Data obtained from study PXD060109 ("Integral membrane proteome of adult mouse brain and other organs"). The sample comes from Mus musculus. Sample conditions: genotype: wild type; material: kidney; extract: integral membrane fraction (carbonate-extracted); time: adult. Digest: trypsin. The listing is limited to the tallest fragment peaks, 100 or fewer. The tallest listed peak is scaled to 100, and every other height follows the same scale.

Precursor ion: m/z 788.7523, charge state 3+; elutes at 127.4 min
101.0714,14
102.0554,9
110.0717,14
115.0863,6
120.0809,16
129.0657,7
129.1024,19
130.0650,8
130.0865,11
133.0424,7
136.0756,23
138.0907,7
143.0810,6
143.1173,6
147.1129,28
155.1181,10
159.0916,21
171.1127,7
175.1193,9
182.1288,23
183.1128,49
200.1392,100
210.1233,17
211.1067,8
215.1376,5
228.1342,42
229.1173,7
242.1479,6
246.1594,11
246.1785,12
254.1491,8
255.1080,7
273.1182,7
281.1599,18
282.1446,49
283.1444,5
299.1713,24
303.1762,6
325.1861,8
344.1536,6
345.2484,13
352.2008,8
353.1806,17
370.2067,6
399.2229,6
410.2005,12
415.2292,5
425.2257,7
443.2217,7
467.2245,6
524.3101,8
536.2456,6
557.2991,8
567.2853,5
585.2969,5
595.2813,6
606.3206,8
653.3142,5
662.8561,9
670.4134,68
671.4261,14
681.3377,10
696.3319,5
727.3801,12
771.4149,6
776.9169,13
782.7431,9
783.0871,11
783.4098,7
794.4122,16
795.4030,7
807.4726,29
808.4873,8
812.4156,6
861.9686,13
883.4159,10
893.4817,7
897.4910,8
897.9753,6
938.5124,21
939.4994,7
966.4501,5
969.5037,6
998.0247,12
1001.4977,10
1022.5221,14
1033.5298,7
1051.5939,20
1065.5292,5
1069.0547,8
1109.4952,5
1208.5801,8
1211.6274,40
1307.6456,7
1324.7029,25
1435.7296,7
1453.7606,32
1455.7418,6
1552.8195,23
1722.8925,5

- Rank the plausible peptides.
  QVAAGGSAGLVEIC[+57.0215]LMHPLDVVK
Reliability: very strong, 99%
Alternatives: none in contention

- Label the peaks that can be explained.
  a2 (200.14) | y6 (670.41) | b3-17 (282.14) | b2 (228.13) | y10 (1211.63) | y12 (1453.76) | y7 (807.47) | y1 (147.11) | y11 (1324.70) | b3 (299.17) | y13 (1552.82) | y8 (938.51) | y9 (1051.59) | y1-18 (129.10) | b3-18 (281.16) | b4-17 (353.18) | b2-18 (210.12) | b10-18 (794.41) | imm H (110.07) | b12-18 (1022.52) | a1 (101.07) | y3 (345.25) | y13(2+) (776.92) | y15(2+) (861.97) | b5-17 (410.20) | y19(2+) (998.02) | y2 (246.18) | y12(2+) (727.38) | y1-17 (130.09) | parent-17(3+) (783.09) | b20-18(2+) (1001.50) | b9-18 (681.34) | y11(2+) (662.86) | parent-18(3+) (782.74) | imm E (102.06) | y21(2+) (1069.05) | y16(2+) (897.49) | y10(2+) (606.32) | PLDVV internal (524.31) | b2-17 (211.11) | b4-18 (352.20) | y20(2+) (1033.53) | AG internal (129.07) | b11-18 (893.48) | VE internal (229.12) | AGGS internal (273.12) | b10-17 (795.40) | y12-18 (1435.73) | imm C(cam) (133.04) | VA internal (171.11) | VAA internal (242.15) | GLVE internal (399.22) | y18(2+) (969.50) | b6-17 (467.22) | AA-28 internal (115.09) | b4 (370.21) | VA-28 internal (143.12) | b10 (812.42) | AA internal (143.08)

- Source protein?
  Mitochondrial 2-oxodicarboxylate carrier (Slc25a21, Q8BZ09), residues 15 to 37.

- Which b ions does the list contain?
  b2, b3, b4 and b10.

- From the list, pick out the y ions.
  y1, y2, y3, y6, y7, y8, y9, y10, y11, y12, y13, y15, y16, y18, y19, y20 and y21.